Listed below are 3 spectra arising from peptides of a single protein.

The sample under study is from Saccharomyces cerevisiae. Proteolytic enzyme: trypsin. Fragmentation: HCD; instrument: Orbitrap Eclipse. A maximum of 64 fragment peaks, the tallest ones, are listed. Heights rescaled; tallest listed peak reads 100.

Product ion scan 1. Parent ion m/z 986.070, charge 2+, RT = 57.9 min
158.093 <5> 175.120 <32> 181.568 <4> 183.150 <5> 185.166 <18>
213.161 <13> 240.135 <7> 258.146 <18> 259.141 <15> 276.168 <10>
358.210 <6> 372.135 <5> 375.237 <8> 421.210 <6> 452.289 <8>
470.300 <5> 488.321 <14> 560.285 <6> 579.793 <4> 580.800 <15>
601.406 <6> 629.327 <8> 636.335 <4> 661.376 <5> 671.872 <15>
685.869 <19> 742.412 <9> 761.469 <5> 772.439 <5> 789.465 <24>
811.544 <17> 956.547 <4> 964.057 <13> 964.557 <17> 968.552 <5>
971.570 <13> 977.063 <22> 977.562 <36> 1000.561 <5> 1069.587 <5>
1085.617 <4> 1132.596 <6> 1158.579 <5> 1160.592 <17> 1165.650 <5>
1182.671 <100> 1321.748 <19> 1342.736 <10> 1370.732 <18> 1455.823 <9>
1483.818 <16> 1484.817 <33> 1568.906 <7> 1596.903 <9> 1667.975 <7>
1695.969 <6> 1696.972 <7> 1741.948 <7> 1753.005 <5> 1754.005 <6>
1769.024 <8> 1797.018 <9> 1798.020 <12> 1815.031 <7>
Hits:
1) LVSK[+42.0106]YRPNC[+57.0215]PIILVTR | 0.99
Peak labels:
158.093: y1-NH3
175.120: y1
185.166: a2
213.161: b2
240.135: int(SK[+42.0106]-H2O)
258.146: int(SK[+42.0106])
259.141: y2-NH3
276.168: y2
358.210: y3-NH3
372.135: int(PNC[+57.0215])
375.237: y3
421.210: int(SK[+42.0106]Y)
452.289: b4-H2O
470.300: b4
488.321: y4
580.800: b9^2
601.406: y5
629.327: b10^2
661.376: y11-NH3^2
685.869: b11^2
742.412: b12^2
761.469: a6
772.439: b6-NH3
789.465: b6
811.544: y7
971.570: y8
977.063: parent-H2O^2
977.562: parent-NH3^2
1000.561: b8
1085.617: y9
1132.596: a9
1160.592: b9
1165.650: y10-NH3
1182.671: y10
1321.748: y11-NH3
1342.736: a11
1370.732: b11
1455.823: a12
1483.818: b12
1484.817: y12-NH3
1568.906: a13
1596.903: b13
1667.975: a14
1695.969: b14
1696.972: b14 M+1
1741.948: y14-NH3
1769.024: a15
1797.018: b15
1798.020: b15 M+1

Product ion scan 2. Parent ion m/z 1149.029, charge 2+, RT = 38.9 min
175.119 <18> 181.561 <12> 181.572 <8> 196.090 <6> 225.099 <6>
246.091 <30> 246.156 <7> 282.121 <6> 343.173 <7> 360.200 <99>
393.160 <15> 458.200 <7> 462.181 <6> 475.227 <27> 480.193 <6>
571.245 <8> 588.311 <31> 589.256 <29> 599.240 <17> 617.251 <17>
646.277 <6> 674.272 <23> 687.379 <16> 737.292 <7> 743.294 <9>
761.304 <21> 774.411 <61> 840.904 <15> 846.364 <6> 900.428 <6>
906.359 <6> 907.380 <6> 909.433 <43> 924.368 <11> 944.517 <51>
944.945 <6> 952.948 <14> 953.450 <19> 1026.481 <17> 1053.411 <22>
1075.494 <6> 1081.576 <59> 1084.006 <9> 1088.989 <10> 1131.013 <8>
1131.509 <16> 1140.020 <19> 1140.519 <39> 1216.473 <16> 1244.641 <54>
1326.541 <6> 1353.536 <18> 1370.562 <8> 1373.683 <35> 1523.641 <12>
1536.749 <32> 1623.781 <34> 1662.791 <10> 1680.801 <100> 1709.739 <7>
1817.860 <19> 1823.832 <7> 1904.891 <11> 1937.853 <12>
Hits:
1) MNFSHGSYEYHK[+42.0106]SVIDNAR | 0.99
Peak labels:
175.119: y1
225.099: int(SH)
246.091: b2
246.156: y2
282.121: int(SHG)
343.173: y3-NH3
360.200: y3
393.160: b3
458.200: y4-NH3
462.181: b4-H2O
475.227: y4
480.193: b4
588.311: y5
589.256: a5
599.240: b5-H2O
617.251: b5
646.277: a6
674.272: b6
687.379: y6
743.294: b7-H2O
761.304: b7
774.411: y7
840.904: y14^2
846.364: b14-H2O^2
900.428: y15-H2O^2
906.359: b8-H2O
909.433: y15^2
924.368: b8
944.517: y8
952.948: y16^2
953.450: y16^2 M+1
1026.481: y17^2
1053.411: b9
1081.576: y9
1140.020: parent-H2O^2
1140.519: parent-NH3^2
1216.473: b10
1244.641: y10
1353.536: b11
1373.683: y11
1523.641: b12
1536.749: y12
1623.781: y13
1662.791: y14-H2O
1680.801: y14
1709.739: b14
1817.860: y15
1904.891: y16
1937.853: b16

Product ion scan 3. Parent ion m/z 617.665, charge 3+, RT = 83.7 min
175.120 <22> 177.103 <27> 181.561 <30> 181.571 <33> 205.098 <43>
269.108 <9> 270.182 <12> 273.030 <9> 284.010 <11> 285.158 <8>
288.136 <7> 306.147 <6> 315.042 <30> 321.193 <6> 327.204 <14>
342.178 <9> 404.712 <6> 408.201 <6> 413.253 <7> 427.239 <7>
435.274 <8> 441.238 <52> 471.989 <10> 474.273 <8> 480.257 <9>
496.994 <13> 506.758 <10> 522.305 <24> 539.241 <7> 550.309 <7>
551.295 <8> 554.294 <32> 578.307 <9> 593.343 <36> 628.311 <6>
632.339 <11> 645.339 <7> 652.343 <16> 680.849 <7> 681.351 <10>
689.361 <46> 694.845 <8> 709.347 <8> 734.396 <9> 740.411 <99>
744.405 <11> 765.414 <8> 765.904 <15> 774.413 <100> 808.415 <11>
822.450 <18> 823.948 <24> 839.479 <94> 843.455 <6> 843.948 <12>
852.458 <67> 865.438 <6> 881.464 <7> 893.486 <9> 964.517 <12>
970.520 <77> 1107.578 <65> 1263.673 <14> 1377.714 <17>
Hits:
1) FGVK[+42.0106]NGVHMVFASFIR | 0.99
Peak labels:
175.120: y1
177.103: a2
205.098: b2
269.108: int(HM)
270.182: int(VK[+42.0106])
285.158: int(K[+42.0106]N)
288.136: int(FAS-H2O)
306.147: int(FAS)
327.204: int(GVK[+42.0106])
342.178: int(K[+42.0106]NG)
408.201: int(NGVH)
435.274: y3
441.238: b8^2
474.273: b4
506.758: b9^2
522.305: y4
554.294: y9^2
593.343: y5
628.311: b6-NH3
632.339: y11^2
645.339: b6
680.849: y12-NH3^2
681.351: y12-NH3^2 M+1
689.361: y12^2
740.411: y6
744.405: b7
765.414: y13-H2O^2
765.904: y13-NH3^2
774.413: y13^2
822.450: y7-NH3
823.948: y14^2
839.479: y7
843.455: y15-H2O^2
843.948: y15-NH3^2
852.458: y15^2
881.464: b8
970.520: y8
1107.578: y9
1263.673: y11
1377.714: y12

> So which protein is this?
Pyruvate kinase 1 (CDC19, P00549).

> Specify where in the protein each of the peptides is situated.
MNFSHGSYEYHKSVIDNAR (50-68), FGVKNGVHMVFASFIR (201-216), LVSKYRPNCPIILVTR (410-425).

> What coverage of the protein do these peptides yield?
The peptides include 51 of the 500 residues of the protein (10%).